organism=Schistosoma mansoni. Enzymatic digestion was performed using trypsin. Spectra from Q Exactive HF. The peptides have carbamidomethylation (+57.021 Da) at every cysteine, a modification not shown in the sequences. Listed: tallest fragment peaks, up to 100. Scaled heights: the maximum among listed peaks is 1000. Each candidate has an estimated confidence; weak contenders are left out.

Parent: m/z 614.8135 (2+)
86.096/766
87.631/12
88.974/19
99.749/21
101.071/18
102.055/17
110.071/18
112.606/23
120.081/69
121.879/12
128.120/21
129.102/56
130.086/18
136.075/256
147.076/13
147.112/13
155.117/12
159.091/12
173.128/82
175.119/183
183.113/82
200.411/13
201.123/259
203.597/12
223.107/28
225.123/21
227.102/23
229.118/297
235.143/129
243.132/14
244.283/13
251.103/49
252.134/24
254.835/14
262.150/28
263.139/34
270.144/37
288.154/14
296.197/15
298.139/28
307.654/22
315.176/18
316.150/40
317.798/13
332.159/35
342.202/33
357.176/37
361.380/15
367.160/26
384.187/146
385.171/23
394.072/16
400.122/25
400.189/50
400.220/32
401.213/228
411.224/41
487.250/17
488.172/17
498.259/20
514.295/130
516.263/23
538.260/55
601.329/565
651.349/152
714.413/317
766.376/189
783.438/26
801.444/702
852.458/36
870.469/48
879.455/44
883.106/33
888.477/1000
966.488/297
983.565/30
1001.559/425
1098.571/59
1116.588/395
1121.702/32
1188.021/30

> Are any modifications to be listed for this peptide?
Modifications to report: none.

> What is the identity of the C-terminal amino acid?
Arginine, i.e. R.

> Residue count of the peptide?
10 residues.

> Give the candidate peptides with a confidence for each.
VYSIDIFESR (0.99)

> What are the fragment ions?
  86.096 imm L/I
  966.488 y8
  136.075 imm Y
  766.376 y6
  175.119 y1
  651.349 y5
  235.143 a2
  120.081 imm F
  538.260 y4
  879.455 y7
  316.150 internal SID
  332.159 b3-H2O
  263.139 b2
  298.139 internal SID-H2O
  262.150 y2
  102.055 imm E
Probably co-isolated: IDLSSLSLPER, 2+, precursor 615.34. Ions: b2 229.118, b3 342.202, y3 401.213, y4 514.295, b5 516.263, y5 601.329, y6 714.413, y7 801.444, y8 888.477, y9 1001.559, y10 1116.588